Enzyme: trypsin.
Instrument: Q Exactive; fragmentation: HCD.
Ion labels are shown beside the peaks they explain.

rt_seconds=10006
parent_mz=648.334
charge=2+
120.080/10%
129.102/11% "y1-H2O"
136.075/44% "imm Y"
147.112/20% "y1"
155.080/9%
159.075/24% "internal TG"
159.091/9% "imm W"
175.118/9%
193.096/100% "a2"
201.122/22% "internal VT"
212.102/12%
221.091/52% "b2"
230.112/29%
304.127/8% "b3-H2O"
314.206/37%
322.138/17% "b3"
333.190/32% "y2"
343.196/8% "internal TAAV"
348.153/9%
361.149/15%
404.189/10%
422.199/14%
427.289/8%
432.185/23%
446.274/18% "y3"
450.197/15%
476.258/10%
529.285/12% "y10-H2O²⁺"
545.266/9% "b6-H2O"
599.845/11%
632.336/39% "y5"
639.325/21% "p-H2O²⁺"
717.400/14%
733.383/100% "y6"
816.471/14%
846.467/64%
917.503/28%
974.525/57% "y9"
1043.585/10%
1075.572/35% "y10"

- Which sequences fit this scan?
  {"GYTAAVTGELWK": "very high"}

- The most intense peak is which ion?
  m/z 193.096 represents a2, namely the first 2 residues (GY), charge 1+, minus CO.

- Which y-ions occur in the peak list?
  y1, y2, y3, y5, y6, y9 and y10.